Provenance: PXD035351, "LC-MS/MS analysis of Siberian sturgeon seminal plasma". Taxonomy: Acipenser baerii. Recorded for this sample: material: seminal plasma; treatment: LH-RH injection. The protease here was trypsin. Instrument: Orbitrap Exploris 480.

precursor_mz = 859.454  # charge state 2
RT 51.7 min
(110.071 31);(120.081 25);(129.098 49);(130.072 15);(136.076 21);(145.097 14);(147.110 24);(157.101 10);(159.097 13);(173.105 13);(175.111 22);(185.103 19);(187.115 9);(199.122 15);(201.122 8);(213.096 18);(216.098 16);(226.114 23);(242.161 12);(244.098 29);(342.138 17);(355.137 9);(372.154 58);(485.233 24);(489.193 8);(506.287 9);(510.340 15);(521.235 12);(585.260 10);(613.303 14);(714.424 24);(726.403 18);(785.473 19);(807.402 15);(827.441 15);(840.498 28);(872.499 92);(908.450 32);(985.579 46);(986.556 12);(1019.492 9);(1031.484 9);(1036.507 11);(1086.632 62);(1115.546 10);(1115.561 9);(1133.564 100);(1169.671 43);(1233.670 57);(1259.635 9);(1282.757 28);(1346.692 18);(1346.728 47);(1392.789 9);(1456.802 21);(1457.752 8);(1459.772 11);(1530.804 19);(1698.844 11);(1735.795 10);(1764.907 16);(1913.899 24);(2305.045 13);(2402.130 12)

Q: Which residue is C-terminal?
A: K, lysine.

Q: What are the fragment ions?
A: y(4) = 510.340; y(6) +GF = 714.424; y(7) +A = 785.473; y(8) +S = 872.499; y(9) +I = 985.579; y(10) +T = 1086.632; y(11) +M(ox) = 1233.670; y(12) +L = 1346.728; b(3) +NEQ = 372.154; b(4) +L = 485.233; y(11)-64 = 1169.671; y(12)-64 = 1282.757; y(13)-18 = 1456.802; a(2) = 216.098; H immonium = 110.071; F immonium = 120.081

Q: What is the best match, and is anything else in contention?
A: NEQLM(ox)TISAGFHLLK (high, 99%)

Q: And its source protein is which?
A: Serum albumin 2 (EOD39_11471, A0A662YVA5, Acipenser ruthenus), residues 605 to 619.

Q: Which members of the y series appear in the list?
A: y4, y6, y7, y8, y9, y10, y11 and y12.